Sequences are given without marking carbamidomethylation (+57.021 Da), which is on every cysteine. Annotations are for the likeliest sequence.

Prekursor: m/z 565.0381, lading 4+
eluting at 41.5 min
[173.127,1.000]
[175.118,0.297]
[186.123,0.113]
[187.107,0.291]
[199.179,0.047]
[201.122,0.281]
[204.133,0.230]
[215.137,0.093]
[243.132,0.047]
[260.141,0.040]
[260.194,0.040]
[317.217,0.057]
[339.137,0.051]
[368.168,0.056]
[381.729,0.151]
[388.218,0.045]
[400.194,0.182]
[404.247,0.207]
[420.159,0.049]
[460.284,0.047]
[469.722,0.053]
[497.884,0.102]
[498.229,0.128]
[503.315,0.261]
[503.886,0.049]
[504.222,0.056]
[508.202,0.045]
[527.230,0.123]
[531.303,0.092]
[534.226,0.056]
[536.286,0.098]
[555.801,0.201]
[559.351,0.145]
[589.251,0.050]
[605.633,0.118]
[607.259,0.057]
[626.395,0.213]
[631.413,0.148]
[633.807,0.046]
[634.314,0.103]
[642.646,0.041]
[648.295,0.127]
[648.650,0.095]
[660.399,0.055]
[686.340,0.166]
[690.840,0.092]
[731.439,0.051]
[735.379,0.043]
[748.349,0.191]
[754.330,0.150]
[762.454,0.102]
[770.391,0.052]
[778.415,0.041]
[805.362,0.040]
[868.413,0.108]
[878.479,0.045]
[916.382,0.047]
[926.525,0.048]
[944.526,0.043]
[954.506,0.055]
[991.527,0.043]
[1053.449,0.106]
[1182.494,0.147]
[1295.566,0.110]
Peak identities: {"y2 +GK": 204.133, "y3 +L": 317.217, "y4 +S": 404.247, "y5 +V": 503.315, "y6 +K": 631.413, "y7 +M": 762.454, "y7^2": 381.729, "y9 +ND": 991.527, "y16^3": 605.633, "y17^3 +E": 648.650, "y18^3 +L": 686.340, "b2 +SL": 201.122, "b11^2": 633.807, "b12^2 +N": 690.840, "b13^2 +D": 748.349, "y2-18": 186.123, "y2-17": 187.107, "b14-17^2": 805.362, "a2": 173.127, "internal LE-28": 215.137, "internal LE": 243.132, "internal MK": 260.141}
Hits: {"SLLEHRLECGANDMKVSLGK": "good, 90%"}
Bond coverage: 11 of 19 | Protein: Uromodulin (UMOD, P07911) | Position in protein: 327-346 | Observed mass: 2256.123 Da | Order not shown by the fragments: S1-L2, H5-A11, G19-K20

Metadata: The sample was obtained from Homo sapiens. Acquired with HCD fragmentation.